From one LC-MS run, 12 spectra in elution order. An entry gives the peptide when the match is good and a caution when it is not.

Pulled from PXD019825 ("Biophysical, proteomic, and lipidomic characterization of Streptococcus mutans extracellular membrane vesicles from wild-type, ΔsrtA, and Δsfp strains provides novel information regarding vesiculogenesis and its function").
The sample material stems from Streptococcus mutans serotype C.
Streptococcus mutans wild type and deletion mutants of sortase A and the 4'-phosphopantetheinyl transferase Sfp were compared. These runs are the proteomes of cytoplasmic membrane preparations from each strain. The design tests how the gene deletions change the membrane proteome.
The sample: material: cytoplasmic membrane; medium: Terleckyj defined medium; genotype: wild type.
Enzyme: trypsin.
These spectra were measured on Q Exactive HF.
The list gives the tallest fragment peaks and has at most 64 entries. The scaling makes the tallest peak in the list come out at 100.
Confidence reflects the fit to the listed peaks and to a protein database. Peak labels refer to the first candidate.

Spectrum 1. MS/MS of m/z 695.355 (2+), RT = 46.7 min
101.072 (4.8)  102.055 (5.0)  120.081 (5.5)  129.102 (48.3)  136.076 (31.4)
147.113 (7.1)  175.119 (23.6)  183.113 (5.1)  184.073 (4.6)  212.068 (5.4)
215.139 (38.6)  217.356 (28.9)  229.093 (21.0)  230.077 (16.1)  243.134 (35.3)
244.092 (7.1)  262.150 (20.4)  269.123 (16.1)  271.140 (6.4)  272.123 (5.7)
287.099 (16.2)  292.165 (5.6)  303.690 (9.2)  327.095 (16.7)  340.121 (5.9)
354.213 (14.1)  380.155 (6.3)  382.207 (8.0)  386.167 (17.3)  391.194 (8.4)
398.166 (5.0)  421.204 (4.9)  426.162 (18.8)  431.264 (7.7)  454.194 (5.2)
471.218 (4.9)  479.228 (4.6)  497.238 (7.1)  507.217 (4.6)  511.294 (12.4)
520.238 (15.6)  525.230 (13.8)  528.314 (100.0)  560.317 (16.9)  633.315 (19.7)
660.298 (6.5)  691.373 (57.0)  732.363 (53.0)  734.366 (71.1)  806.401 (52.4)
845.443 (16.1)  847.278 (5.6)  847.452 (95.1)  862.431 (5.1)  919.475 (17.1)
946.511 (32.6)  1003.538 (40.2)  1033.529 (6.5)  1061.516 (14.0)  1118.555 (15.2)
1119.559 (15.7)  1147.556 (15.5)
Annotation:
147.11,y1 +K
431.26,y4 +GNI
528.31,y5 +P
691.37,y6 +Y
806.40,y7 +D
919.48,y8 +L
1033.53,y9 +N
1147.56,y10 +N
243.13,b2 +IE
471.22,b4 +NN
129.10,y1-H2O
511.29,y5-NH3
454.19,b4-NH3
215.14,a2
269.12,int. PGN
382.21,int. PGNI
102.06,Imm-E
136.08,Imm-Y
Suggested sequence: IENNLDYPGNIK, 0.99
Mods: none
Bond coverage: 8 of 11
Probably mixed in: YKEIQEAYDTLGDEQKR, 3+, precursor 696.01. Ions: y1 175.12, b2 292.17, b3 421.20, y4 560.32, y6 732.36, y7 845.44, b7 862.43, y9 1061.52

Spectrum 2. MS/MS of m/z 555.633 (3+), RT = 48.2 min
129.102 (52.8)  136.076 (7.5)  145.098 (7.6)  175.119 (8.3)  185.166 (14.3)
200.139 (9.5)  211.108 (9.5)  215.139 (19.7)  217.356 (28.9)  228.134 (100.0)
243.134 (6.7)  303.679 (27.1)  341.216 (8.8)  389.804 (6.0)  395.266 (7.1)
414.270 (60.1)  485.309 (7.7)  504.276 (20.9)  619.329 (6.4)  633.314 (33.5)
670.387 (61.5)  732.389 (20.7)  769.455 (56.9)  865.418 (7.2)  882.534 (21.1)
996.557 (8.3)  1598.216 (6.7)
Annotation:
175.12,y1 +R
504.28,y4 +LSE
633.31,y5 +E
732.39,y6 +V
145.10,a2
Suggested sequence: TAKEFLDKVELSER, 0.90
Mods: none
Bond coverage: 4 of 13
Probably mixed in: INIVGQAPGIK, 2+, precursor 555.34. Ions: b2 228.13, b3 341.22, y4 414.27, y5 485.31, y7 670.39, y8 769.46

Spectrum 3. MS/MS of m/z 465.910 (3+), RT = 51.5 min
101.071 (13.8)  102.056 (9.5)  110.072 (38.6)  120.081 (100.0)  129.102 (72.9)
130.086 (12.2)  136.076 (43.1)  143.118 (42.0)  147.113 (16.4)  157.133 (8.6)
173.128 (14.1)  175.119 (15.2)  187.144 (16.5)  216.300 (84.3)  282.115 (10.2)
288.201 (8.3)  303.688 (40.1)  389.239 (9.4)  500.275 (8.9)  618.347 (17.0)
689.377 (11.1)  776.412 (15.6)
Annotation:
147.11,y1 +K
389.24,y3 +LE
618.35,y5 +TQ
689.38,y6 +A
776.41,y7 +S
129.10,y1-H2O
130.09,y1-NH3
500.28,y4-NH3
101.07,Imm-Q
102.06,Imm-E
120.08,Imm-F
Suggested sequence: FGGSSLASATQLEK, 0.90
Mods: none
Bond coverage: 5 of 13

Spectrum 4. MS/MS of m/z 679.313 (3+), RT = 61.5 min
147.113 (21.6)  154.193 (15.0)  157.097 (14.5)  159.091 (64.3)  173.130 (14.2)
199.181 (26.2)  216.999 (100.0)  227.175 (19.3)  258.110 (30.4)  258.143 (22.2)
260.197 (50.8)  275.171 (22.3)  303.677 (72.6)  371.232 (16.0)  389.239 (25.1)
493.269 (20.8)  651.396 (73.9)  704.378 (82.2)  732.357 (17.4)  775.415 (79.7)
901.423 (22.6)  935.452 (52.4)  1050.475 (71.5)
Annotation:
147.11,y1 +K
260.20,y2 +L
389.24,y3 +E
704.38,y6 +TDV
775.42,y7 +A
935.45,y8 +C(+57.02)
1050.48,y9 +D
227.18,b2 +IL
371.23,y3-H2O
199.18,a2
157.10,int. GV
258.11,int. QE
Suggested sequence: ILQEEGC(+57.02)GVDC(+57.02)ATDVELK, 0.90
Mods: carbamidomethylation on C7 and carbamidomethylation on C11
Bond coverage: 8 of 17

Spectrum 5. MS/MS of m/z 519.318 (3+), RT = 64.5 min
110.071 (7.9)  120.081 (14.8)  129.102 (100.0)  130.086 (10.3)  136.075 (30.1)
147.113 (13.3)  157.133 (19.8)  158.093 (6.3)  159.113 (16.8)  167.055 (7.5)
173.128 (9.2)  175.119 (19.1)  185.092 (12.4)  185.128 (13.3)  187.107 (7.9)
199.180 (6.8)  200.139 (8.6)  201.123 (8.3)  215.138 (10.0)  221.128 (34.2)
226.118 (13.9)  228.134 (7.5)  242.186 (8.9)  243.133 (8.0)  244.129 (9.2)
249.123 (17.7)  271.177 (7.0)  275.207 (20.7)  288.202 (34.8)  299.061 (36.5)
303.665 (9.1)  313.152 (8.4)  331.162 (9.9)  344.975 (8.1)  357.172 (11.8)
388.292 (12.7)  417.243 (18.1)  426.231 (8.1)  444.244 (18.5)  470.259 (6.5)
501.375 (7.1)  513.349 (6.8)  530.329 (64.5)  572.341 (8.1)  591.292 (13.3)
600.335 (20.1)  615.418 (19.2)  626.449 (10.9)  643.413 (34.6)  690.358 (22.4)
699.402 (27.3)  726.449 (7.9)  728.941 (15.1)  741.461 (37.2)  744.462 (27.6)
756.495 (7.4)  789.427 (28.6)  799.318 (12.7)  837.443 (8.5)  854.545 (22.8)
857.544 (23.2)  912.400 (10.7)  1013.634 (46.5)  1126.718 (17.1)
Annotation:
147.11,y1 +K
275.21,y2 +K
388.29,y3 +L
501.38,y4 +L
615.42,y5 +N
744.46,y6 +E
857.54,y7 +I
1013.63,y9 +GV
1126.72,y10 +I
728.94,y13^2+ +SDK
187.11,b2 +VS
600.34,b6
699.40,b7 +V
129.10,y1-H2O
130.09,y1-NH3
726.45,y6-H2O
159.11,a2
572.34,a6
313.15,int. SDK-H2O
331.16,int. SDK
444.24,int. SDKI
470.26,int. IENL
Suggested sequence: VSDKIGVIENLLKK, 0.99
Mods: none
Bond coverage: 12 of 13

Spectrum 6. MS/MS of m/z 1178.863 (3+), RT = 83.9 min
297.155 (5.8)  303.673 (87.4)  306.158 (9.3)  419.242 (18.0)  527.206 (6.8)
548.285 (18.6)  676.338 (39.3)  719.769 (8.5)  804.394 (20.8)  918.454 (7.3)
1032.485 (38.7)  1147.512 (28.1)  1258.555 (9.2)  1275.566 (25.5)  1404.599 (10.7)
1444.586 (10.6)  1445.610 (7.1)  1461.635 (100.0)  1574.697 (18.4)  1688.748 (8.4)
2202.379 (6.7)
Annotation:
306.16,y2 +MR
419.24,y3 +L
548.29,y4 +E
676.34,y6 +GA
804.39,y7 +Q
918.45,y8 +N
1032.49,y9 +N
1147.51,y10 +D
1275.57,y11 +Q
1404.60,y12 +E
1461.64,y13 +G
1574.70,y14 +I
1688.75,y15 +N
1258.56,y11-NH3
1444.59,y13-NH3
297.16,b4-H2O
527.21,b6-NH3
Suggested sequence: GVSADNYSYDNKLNSAFNIGEQDNNQGAELMR, 0.90
Mods: none
Bond coverage: 13 of 31

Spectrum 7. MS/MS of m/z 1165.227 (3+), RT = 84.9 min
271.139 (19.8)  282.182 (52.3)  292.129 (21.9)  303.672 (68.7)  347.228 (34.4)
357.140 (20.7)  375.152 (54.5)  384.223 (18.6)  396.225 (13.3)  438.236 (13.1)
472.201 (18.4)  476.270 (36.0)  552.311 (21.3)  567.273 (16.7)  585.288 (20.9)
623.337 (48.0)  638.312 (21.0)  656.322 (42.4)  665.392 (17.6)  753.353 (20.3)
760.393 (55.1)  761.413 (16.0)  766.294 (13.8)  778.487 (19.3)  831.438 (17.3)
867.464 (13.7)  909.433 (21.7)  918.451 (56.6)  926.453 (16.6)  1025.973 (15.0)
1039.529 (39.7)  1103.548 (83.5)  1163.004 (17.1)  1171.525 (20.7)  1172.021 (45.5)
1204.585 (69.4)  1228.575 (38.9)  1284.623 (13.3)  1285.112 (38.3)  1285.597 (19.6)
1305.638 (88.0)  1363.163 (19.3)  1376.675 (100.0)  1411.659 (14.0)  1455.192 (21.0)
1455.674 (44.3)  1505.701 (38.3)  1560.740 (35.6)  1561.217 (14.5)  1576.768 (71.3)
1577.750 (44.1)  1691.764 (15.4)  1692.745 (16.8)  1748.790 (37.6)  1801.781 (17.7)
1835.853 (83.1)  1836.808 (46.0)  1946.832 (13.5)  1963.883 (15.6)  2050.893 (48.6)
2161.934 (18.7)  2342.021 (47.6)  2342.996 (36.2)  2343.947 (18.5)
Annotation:
347.23,y3 +LSK
476.27,y4 +E
623.34,y5 +F
760.39,y6 +H
831.44,y7 +A
918.45,y8 +S
1103.55,y10 +GQ
1204.59,y11 +T
1305.64,y12 +T
1376.68,y13 +A
1505.70,y14 +E
753.35,y14^2+
1576.77,y15 +A
1691.76,y16 +D
1748.79,y17 +G
1835.85,y18 +S
1963.88,y19 +Q
2050.89,y20 +S
1025.97,y20^2+
2342.02,y22 +YQ
1171.53,y22^2+
1284.62,y24^2+ +II
1455.19,y28^2+
375.15,b4
472.20,b5 +P
585.29,b6 +I
656.32,b7 +A
926.45,b10 +NGV
1039.53,b11 +I
2161.93,y21-NH3
1163.00,y22-NH3^2+
357.14,b4-H2O
567.27,b6-H2O
638.31,b7-H2O
909.43,b10-NH3
271.14,int. NGV
282.18,int. PIA
292.13,int. YQ
384.22,int. NGVI
396.23,int. PIAN
552.31,int. PIANGV
1172.02,y22^2+ iso1
Suggested sequence: TASDPIANGVIIYQSQSGDAEATTGQSAHFELSK, 0.99
Mods: none
Bond coverage: 24 of 33

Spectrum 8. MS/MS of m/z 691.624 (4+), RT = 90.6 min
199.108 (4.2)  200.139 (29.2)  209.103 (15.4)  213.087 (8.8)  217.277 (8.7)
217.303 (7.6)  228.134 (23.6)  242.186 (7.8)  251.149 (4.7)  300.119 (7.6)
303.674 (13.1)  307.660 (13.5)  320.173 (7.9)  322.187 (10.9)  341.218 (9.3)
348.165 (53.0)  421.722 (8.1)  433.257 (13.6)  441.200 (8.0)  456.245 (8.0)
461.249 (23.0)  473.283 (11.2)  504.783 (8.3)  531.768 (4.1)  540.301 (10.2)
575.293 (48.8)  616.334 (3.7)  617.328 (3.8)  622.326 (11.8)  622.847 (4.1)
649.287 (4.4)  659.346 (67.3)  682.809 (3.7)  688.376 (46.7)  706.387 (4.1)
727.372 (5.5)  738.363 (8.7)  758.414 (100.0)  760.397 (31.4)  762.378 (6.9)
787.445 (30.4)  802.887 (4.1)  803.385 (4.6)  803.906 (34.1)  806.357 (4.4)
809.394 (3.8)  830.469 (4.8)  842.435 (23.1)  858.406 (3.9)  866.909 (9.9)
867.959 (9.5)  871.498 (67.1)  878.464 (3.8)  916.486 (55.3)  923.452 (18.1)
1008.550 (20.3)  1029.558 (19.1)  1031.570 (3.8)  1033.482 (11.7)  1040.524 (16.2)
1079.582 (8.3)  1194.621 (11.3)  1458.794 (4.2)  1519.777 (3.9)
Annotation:
473.28,y4
659.35,y6 +GE
758.41,y7 +V
871.50,y8 +L
1008.55,y9 +H
504.78,y9^2+
1079.58,y10 +A
540.30,y10^2+
1194.62,y11 +D
1519.78,y14 +PDL
760.40,y14^2+
803.91,y15^2+ +S
867.96,y16^2+ +K
348.17,b3 +(-17.03)-QVH
461.25,b4 +I
575.29,b5 +N
688.38,b6 +I
787.45,b7 +V
916.49,b8 +E
622.85,b11^2+ +IKS
878.46,b16^2+
320.17,a3
433.26,a4
200.14,int. IN-CO
209.10,int. AH
213.09,int. PD
228.13,int. IN
242.19,int. IK
251.15,int. HI
300.12,int. SPD
322.19,int. AHL
341.22,int. INI
441.20,int. PDLD
456.25,int. NIVE
Suggested sequence: (-17.03)-QVHINIVEIKSPDLDAHLVGENIAR, 0.99
Mods: cyclisation to pyroglutamate on the N-terminus
Bond coverage: 16 of 24

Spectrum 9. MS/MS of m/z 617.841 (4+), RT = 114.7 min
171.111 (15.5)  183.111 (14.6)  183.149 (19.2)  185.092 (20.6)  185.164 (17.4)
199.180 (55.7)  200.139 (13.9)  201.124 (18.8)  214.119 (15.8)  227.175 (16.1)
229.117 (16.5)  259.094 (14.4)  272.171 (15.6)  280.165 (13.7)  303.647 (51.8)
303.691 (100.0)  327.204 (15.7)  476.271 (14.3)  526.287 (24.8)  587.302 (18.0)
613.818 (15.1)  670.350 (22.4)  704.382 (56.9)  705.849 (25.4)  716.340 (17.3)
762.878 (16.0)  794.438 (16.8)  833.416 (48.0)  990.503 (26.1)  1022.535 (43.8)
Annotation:
476.27,y4
704.38,y6 +VE
833.42,y7 +E
227.18,b2 +IL
587.30,y5-H2O
199.18,a2
327.20,int. PTK
526.29,int. PSIID
Suggested sequence: ILPSIIDPTKTDLEVEVEELSK, 0.60

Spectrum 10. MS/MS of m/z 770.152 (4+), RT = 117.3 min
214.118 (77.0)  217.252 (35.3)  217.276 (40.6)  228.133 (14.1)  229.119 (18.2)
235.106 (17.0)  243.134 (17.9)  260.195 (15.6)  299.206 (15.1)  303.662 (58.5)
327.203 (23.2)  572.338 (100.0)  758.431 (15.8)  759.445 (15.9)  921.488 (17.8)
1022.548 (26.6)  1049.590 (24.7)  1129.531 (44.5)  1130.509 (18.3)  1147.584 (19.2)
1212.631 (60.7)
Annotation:
260.20,y2 +LK
572.34,y5 +PSQ
758.43,y7 +SV
921.49,y8 +Y
1022.55,y9 +T
235.11,b2 +AY
1129.53,b9
327.20,y6-H2O^2+
214.12,int. AAA
Suggested sequence: AYNDKYFINIAAAGSLTELTYSVPSQLK, 0.90
Mods: none
Bond coverage: 7 of 27

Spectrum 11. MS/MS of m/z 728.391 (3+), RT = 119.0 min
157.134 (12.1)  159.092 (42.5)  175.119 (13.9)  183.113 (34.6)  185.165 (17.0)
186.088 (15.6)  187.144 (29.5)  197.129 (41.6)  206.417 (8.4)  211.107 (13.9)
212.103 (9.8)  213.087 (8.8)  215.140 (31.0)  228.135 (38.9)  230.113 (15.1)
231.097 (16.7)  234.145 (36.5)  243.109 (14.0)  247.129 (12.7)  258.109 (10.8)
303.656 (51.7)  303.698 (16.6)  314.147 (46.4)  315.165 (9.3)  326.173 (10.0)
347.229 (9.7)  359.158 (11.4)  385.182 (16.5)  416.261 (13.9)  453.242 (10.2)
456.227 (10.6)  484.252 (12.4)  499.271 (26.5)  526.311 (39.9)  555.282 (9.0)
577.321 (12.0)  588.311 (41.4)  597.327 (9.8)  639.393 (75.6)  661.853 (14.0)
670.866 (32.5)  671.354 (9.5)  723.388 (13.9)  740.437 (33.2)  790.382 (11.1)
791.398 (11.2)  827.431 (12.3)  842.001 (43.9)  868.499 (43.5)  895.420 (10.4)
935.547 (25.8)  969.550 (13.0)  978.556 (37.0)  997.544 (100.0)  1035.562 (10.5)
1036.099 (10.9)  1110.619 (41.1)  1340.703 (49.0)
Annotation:
247.13,y2 +LD
526.31,b5
639.39,b6 +I
740.44,b7 +T
868.50,b8 +Q
997.54,b9 +E
499.27,b9^2+
1110.62,b10 +I
1340.70,b12 +TE
670.87,b12^2+
597.33,b11-H2O^2+
661.85,b12-H2O^2+
969.55,a9
228.14,int. VAG
243.11,int. GAN
314.15,int. AGAN
359.16,int. TQE
Suggested sequence: VRQAAITQEITEIVAGANALD, 0.90
Mods: none
Bond coverage: 8 of 20

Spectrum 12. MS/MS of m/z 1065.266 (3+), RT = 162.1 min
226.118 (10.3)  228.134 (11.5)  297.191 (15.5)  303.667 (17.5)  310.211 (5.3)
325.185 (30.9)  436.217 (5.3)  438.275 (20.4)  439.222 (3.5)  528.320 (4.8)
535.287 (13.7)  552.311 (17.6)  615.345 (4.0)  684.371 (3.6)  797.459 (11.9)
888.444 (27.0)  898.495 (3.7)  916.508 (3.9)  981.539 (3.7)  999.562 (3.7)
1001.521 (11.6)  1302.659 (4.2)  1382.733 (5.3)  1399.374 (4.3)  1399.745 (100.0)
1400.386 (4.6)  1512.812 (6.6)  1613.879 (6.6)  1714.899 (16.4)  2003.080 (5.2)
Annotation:
888.44,y7
1001.52,y8 +L
1399.75,y12
1512.81,y13 +I
1613.88,y14 +T
1714.90,y15 +T
228.13,b2 +IN
325.19,b3 +P
552.31,b6 +AGV
1382.73,y12-NH3
436.22,b5-NH3
535.29,b6-NH3
297.19,a3
226.12,int. PAG
310.21,int. VIP
615.35,int. PVIFAS
Suggested sequence: INPAGVIPVIFASSITTIPSTILPFFQHGR, 0.90
Mods: none
Bond coverage: 9 of 29